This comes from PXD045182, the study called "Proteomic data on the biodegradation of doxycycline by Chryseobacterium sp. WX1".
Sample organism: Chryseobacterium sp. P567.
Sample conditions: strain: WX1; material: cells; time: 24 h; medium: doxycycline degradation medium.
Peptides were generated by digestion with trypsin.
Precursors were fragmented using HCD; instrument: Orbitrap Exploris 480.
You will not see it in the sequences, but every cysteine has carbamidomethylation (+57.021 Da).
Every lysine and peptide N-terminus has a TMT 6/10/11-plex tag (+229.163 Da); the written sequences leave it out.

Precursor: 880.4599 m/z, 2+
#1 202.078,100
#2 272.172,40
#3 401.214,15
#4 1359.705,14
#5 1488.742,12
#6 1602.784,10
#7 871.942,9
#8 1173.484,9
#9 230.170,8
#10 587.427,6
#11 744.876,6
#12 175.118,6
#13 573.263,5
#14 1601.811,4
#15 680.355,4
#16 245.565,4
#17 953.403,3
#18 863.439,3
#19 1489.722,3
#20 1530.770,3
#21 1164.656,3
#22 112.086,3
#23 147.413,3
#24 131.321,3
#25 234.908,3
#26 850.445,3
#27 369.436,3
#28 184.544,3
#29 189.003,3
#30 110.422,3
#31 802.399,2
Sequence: KYGHNEGDEPR (almost certain)
Modified residues: only the fixed ones | Calculated monoisotopic mass: 1758.9055 Da | Matched intensity: 47% | Bond coverage: 6 of 10 | Stretches of unproven order: Y2-G3, H4-E6, G7-D8
Fragment assignments: y1 175.118, y2 272.172, y3 401.214, y5 573.263, y8 953.403, y10 1173.484, b1 587.427, b8 1359.705, b8++ 680.355, b9 1488.742, b9++ 744.876, prec-NH3++ 871.942, R-NH3 immonium 112.086, tag ion 230.170